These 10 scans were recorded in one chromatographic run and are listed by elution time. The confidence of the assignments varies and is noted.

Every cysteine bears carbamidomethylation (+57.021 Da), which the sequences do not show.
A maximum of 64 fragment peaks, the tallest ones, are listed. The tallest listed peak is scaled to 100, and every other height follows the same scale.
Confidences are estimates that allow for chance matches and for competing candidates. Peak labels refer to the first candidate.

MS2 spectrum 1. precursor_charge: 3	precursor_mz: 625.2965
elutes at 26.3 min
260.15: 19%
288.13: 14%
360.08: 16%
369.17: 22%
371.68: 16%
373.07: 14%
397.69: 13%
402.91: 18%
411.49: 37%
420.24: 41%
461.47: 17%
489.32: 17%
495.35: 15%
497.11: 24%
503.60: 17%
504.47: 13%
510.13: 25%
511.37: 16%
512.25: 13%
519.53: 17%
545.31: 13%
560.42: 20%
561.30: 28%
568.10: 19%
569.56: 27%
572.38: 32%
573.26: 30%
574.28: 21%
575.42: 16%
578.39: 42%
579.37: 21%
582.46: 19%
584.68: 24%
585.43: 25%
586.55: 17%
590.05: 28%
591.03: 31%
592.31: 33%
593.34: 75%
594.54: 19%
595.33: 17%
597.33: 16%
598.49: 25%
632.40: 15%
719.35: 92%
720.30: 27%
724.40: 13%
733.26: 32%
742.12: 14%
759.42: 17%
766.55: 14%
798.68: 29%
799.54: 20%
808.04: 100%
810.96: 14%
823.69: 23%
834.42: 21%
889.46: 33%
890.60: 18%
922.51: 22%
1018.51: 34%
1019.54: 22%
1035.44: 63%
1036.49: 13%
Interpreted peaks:
| m/z | ion |
|---|---|
| 808.04 | b15(2+) |
| 719.35 | y6 |
| 593.34 | b5-NH3 |
| 1035.44 | y10 |
| 578.39 | b11(2+) |
| 420.24 | b7(2+) |
| 592.31 | b5-H2O |
| 720.30 | y6 M+1 |
| 369.17 | b3 |
| 834.42 | y7 |
| 260.15 | y2 |
| 461.47 | y8(2+) |
| 632.40 | y5 |
| 810.96 | y15(2+) |
| 724.40 | b6 |
| 1036.49 | y10 M+1 |
Likeliest peptide: RPDKLNN[Deamidated]GGSDSPCDLK 0.95
Calculated mass: 1872.8636 Da
Error: +2.2 ppm
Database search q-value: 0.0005
Species: Mus musculus
Order not shown by the fragments: R1-P2, K4-N6, P13-D15, L16-K17

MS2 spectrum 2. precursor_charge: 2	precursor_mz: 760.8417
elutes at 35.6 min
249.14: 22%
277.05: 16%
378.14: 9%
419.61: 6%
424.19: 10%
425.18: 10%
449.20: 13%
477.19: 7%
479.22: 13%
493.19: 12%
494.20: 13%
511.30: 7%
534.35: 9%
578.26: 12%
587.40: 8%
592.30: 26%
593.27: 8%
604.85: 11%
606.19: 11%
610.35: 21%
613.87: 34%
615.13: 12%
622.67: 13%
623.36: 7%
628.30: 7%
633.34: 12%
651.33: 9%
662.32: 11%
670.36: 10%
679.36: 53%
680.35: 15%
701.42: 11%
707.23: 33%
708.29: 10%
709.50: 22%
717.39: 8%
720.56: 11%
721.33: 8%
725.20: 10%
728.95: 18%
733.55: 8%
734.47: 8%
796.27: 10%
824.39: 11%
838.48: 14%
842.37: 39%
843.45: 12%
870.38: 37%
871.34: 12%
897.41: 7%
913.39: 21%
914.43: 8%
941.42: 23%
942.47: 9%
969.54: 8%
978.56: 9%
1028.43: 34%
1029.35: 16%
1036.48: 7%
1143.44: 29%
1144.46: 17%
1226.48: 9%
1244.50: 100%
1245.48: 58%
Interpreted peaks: nothing assigned
Likeliest peptide: none found

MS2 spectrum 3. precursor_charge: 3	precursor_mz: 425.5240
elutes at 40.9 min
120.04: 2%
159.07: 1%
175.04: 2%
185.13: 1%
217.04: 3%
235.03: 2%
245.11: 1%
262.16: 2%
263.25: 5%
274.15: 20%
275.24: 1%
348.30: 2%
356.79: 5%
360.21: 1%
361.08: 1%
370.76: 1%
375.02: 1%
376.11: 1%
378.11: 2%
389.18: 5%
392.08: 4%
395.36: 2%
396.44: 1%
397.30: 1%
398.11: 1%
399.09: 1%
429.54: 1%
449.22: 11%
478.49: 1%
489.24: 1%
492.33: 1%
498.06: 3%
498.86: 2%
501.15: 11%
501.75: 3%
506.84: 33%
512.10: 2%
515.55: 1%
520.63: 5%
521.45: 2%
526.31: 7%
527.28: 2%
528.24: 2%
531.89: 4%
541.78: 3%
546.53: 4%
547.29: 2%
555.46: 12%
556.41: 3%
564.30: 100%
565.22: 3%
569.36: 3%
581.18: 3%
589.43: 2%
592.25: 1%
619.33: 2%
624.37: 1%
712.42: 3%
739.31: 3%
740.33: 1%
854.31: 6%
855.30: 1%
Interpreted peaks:
| m/z | ion |
|---|---|
| 564.30 | y9(2+) |
| 506.84 | y8(2+) |
| 274.15 | y2 |
| 555.46 | y9-H2O(2+) |
| 449.22 | y7(2+) |
| 501.15 | b8(2+) |
| 526.31 | y4 |
| 263.25 | b2 |
| 389.18 | y3 |
| 356.79 | y5(2+) |
| 541.78 | b9-H2O(2+) |
| 712.42 | y5 |
| 527.28 | y4 M+1 |
Likeliest peptide: FN[Deamidated]DNAWHDVR 0.95
Calculated mass: 1273.5476 Da
Error: +2.0 ppm
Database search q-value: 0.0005
Order not shown by the fragments: N4-A5, V9-R10

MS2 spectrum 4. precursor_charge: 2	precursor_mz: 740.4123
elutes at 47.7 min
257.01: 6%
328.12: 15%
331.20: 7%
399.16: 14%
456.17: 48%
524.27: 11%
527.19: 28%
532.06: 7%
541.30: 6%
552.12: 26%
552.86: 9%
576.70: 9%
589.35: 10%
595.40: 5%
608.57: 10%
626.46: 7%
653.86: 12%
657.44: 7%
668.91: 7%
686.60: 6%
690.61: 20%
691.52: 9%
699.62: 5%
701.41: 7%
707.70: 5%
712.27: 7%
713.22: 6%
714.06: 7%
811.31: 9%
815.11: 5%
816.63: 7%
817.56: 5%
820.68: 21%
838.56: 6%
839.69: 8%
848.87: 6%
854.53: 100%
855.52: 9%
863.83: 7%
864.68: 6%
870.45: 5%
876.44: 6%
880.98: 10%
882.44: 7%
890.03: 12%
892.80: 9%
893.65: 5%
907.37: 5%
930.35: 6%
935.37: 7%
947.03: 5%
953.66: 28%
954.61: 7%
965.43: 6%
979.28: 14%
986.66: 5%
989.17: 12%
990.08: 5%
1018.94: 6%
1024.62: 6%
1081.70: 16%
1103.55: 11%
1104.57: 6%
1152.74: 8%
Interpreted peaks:
| m/z | ion |
|---|---|
| 854.53 | y8 |
| 456.17 | b5 |
| 527.19 | b6 |
| 953.66 | y9 |
| 1081.70 | y11 |
| 328.12 | b3 |
| 399.16 | b4 |
| 855.52 | y8 M+1 |
| 1152.74 | y12 |
| 331.20 | y3 |
| 954.61 | y9 M+1 |
| 668.91 | y14(2+) |
| 257.01 | b2 |
| 541.30 | y11(2+) |
| 1024.62 | y10 |
Likeliest peptide: [Formyl]-DLAAGAVPANLKPSK 0.90
Calculated mass: 1478.8093 Da
Error: +0.5 ppm
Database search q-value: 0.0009
Order not shown by the fragments: P8-K12, P13-K15

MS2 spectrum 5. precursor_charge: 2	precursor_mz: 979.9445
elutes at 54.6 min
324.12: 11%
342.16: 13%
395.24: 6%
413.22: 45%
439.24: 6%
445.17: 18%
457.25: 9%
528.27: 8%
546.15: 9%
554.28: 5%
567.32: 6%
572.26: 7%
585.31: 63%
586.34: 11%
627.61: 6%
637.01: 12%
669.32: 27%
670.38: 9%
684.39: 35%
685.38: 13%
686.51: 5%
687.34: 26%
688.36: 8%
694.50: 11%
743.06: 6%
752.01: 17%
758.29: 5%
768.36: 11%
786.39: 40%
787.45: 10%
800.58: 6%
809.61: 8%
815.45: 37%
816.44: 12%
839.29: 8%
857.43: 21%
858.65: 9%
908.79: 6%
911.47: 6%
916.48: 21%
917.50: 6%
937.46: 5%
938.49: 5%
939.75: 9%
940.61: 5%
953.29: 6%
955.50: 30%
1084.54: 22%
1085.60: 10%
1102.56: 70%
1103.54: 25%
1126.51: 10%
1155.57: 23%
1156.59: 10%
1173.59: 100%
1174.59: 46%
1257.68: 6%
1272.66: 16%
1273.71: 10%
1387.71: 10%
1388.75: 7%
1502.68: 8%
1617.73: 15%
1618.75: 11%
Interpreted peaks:
| m/z | ion |
|---|---|
| 1173.59 | y11 |
| 1102.56 | y10 |
| 585.31 | y5 |
| 1174.59 | y11 M+1 |
| 413.22 | y3 |
| 786.39 | b7 |
| 815.45 | y7 |
| 684.39 | y6 |
| 955.50 | y9-H2O |
| 669.32 | b6-H2O |
| 687.34 | b6 |
| 1103.54 | y10 M+1 |
| 1155.57 | y11-H2O |
| 1084.54 | y10-H2O |
| 916.48 | y8 |
| 857.43 | b8 |
| 752.01 | y14(2+) |
| 1272.66 | y12 |
| 1617.73 | y15 |
| 685.38 | y6 M+1 |
| 342.16 | b3 |
| 816.44 | y7 M+1 |
| 637.01 | y12(2+) |
| 1618.75 | y15 M+1 |
| 768.36 | b7-H2O |
| 324.12 | b3-H2O |
| 694.50 | y13(2+) |
| 586.34 | y5 M+1 |
| 1085.60 | y10-H2O M+1 |
| 1387.71 | y13 |
| 1126.51 | b11-H2O |
| 787.45 | b7 M+1 |
| 1273.71 | y12 M+1 |
| 457.25 | b4 |
| 670.38 | b6-H2O M+1 |
| 1502.68 | y14 |
| 809.61 | y15(2+) |
| 528.27 | y4 |
| 688.36 | b6 M+1 |
| 839.29 | b8-H2O |
| 572.26 | b5 |
| 1388.75 | y13 M+1 |
| 917.50 | y8 M+1 |
| 439.24 | b4-H2O |
| 395.24 | y3-H2O |
| 1257.68 | b12-H2O |
| 567.32 | y5-H2O |
| 743.06 | y14-H2O(2+) |
| 800.58 | y15-H2O(2+) |
| 758.29 | a7 |
| 554.28 | b5-H2O |
Likeliest peptide: LT[Formyl]VDDDVAEGTMVGDHTR 0.55; [Formyl]-LTVDDDVAEGTMVGDHTR 0.25
Positional isomers that this scan does not fully resolve.

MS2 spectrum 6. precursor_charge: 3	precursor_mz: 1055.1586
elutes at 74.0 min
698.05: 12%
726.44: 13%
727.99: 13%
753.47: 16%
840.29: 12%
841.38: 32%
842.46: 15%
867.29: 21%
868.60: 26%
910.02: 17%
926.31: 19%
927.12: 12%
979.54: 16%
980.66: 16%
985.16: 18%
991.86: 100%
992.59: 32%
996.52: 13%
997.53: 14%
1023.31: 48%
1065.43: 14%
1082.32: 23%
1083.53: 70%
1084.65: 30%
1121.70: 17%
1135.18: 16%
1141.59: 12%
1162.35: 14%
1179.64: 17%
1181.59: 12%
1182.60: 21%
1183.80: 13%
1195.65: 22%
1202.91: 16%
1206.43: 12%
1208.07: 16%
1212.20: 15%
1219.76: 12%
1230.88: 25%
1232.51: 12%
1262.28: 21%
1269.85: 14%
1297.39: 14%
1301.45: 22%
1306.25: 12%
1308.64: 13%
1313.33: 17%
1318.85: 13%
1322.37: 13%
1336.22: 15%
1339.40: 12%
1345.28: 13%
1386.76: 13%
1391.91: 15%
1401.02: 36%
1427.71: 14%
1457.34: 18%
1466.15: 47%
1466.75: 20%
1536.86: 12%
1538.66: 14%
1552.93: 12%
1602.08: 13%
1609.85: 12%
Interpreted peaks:
| m/z | ion |
|---|---|
| 991.86 | b17(2+) |
| 1083.53 | y10 |
| 1466.15 | b26(2+) |
| 841.38 | b7 |
| 868.60 | y8 |
| 1195.65 | b10 |
| 1301.45 | y23(2+) |
| 1182.60 | y11 |
| 985.16 | y18(2+) |
| 753.47 | y7 |
| 842.46 | b7 M+1 |
| 1162.35 | y21(2+) |
| 1427.71 | y13 |
| 1308.64 | b11 |
| 996.52 | y9 |
| 726.44 | b6 |
| 1219.76 | y22(2+) |
| 1536.86 | b13 |
Likeliest peptide: TLGYQYDPEQLDLAENMVSQN[Deamidated]DGSFISK 0.55; TLGYQYDPEQLDLAENMVSQ[Deamidated]NDGSFISK 0.30
Positional isomers that this scan does not fully resolve.

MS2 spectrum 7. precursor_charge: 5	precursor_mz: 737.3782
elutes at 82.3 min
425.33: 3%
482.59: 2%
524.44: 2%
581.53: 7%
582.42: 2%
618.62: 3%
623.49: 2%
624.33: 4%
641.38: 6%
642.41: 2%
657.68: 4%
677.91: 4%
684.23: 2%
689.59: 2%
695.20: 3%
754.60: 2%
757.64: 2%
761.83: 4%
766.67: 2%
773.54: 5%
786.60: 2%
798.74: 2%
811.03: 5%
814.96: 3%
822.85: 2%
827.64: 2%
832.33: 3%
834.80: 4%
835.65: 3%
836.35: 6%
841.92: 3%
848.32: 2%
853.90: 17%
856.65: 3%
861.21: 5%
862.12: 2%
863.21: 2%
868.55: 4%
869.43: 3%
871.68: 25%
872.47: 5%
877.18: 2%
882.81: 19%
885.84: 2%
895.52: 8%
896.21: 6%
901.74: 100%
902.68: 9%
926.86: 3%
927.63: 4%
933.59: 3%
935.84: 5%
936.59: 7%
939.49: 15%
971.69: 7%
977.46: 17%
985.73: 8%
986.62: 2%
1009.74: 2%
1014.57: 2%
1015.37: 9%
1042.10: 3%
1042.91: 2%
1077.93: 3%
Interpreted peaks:
| m/z | ion |
|---|---|
| 901.74 | y25(3+) |
| 871.68 | y15(2+) |
| 882.81 | y24(3+) |
| 853.90 | y23(3+) |
| 977.46 | y27(3+) |
| 939.49 | y26(3+) |
| 895.52 | y25-H2O(3+) |
| 641.38 | b7 |
| 868.55 | b9 |
| 642.41 | b7 M+1 |
Likeliest peptide: NGAVSLVINLGSGAFEALVEPVN[Deamidated]GKFNDNAWHDVK 0.80; NGAVSLVINLGSGAFEALVEPVNGKFN[Deamidated]DNAWHDVK 0.15
Positional isomers that this scan does not fully resolve.

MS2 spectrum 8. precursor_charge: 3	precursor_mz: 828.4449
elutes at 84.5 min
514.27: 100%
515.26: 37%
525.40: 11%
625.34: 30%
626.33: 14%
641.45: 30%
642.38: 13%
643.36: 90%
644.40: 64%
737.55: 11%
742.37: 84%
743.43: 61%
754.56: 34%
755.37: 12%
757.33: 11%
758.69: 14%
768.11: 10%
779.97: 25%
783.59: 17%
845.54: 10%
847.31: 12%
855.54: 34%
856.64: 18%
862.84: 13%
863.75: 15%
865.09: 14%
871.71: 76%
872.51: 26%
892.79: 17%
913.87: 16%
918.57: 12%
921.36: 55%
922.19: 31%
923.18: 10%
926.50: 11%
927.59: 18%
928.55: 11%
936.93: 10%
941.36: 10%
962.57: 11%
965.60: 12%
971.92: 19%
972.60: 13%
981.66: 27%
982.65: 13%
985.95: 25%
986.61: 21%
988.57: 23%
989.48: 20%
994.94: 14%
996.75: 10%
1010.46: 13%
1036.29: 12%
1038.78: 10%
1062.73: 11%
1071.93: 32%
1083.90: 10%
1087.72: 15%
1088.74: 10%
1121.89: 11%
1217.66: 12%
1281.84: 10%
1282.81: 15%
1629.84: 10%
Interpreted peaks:
| m/z | ion |
|---|---|
| 514.27 | y5 |
| 643.36 | y6 |
| 742.37 | y7 |
| 871.71 | b18(2+) |
| 921.36 | b19(2+) |
| 515.26 | y5 M+1 |
| 754.56 | b8 |
| 855.54 | y8 |
| 1071.93 | y21(2+) |
| 625.34 | y6-H2O |
| 641.45 | b7 |
| 981.66 | b10 |
| 856.64 | y8 M+1 |
| 982.65 | b10 M+1 |
| 642.38 | b7 M+1 |
| 755.37 | b8 M+1 |
| 1062.73 | y21-H2O(2+) |
| 962.57 | y19-H2O(2+) |
| 926.50 | y9 |
| 1038.78 | b11 |
| 1281.84 | b14 |
| 1083.90 | b22(2+) |
Likeliest peptide: NGAVSLVINLGS[Formyl]GAFEALVEPVNGK 0.80

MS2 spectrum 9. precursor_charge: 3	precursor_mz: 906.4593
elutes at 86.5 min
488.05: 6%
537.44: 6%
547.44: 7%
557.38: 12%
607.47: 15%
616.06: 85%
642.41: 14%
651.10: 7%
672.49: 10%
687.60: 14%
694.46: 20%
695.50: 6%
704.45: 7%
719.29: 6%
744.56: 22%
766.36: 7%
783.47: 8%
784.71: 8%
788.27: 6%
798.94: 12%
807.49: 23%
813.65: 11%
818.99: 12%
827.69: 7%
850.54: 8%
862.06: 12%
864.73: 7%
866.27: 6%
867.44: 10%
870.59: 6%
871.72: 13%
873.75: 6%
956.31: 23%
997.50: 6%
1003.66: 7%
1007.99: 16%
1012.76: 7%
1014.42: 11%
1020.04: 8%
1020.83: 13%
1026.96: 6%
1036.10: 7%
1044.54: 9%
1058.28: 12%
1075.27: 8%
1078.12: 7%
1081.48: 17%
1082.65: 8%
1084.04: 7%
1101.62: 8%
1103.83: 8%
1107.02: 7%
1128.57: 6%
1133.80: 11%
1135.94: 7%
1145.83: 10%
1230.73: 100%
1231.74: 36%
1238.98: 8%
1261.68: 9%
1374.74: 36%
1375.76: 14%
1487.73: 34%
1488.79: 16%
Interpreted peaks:
| m/z | ion |
|---|---|
| 1230.73 | y11 |
| 616.06 | y11(2+) |
| 1231.74 | y11 M+1 |
| 1374.74 | b11 |
| 1487.73 | b12 |
| 956.31 | b16(2+) |
| 807.49 | y7 |
| 744.56 | b12(2+) |
| 694.46 | y6 |
| 1081.48 | y18(2+) |
| 1007.99 | y17(2+) |
| 1488.79 | b12 M+1 |
| 1375.76 | b11 M+1 |
| 557.38 | b5 |
| 1014.42 | b8 |
| 1133.80 | y10 |
| 672.49 | y12(2+) |
| 867.44 | b7 |
| 1261.68 | b10 |
| 850.54 | b7-NH3 |
| 1101.62 | b9 |
| 547.44 | y5 |
| 1012.76 | b17(2+) |
| 704.45 | b6 |
| 997.50 | b8-NH3 |
| 695.50 | y6 M+1 |
Likeliest peptide: NN[Deamidated]IDVFYFSCLIPLNVLFVEDGK 0.60; N[Deamidated]NIDVFYFSCLIPLNVLFVEDGK 0.35
Positional isomers that this scan does not fully resolve.

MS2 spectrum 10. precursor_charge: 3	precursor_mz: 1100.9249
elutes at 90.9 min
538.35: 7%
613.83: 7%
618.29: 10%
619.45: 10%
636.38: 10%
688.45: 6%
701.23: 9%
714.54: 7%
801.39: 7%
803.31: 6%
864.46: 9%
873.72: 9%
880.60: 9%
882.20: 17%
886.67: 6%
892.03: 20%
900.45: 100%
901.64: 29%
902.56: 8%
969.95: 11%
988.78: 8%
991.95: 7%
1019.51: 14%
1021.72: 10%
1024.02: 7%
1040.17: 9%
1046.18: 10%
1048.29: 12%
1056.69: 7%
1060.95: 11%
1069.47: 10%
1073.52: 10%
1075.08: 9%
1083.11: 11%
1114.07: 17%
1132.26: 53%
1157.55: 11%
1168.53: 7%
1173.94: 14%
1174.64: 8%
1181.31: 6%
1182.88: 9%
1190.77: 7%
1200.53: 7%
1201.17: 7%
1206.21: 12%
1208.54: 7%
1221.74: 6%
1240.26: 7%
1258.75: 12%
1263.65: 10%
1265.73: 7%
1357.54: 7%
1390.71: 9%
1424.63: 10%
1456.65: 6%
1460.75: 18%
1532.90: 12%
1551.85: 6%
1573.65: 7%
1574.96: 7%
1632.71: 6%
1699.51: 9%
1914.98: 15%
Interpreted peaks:
| m/z | ion |
|---|---|
| 900.45 | y8 |
| 901.64 | y8 M+1 |
| 892.03 | b18-H2O(2+) |
| 1460.75 | b15 |
| 1258.75 | b13 |
| 1157.55 | y11 |
| 618.29 | y5 |
| 1021.72 | y19(2+) |
| 864.46 | y16(2+) |
| 1390.71 | b28(2+) |
| 1200.53 | b24(2+) |
| 1240.26 | b25-H2O(2+) |
| 1573.65 | b16 |
| 714.54 | b7-H2O |
| 803.31 | y7 |
Likeliest peptide: VLAFTSIGDGPLSSDIQVITQTGVPGQPLNFK as its M+1 isotope 0.60; VLAFTSIGDGPLSSDIQ[Deamidated]VITQTGVPGQPLNFK 0.25
Deamidation and a 13C precursor both add about 1 Da.

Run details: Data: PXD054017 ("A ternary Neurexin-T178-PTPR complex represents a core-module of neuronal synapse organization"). The study covers Mus musculus and Rattus norvegicus. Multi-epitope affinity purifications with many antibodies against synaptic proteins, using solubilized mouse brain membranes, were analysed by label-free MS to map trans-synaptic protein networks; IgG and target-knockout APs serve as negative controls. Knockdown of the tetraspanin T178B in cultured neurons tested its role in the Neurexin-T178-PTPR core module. The digest was prepared with trypsin. Precursors were fragmented using CID. Low-resolution MS/MS; allow 0.5 m/z on fragment masses.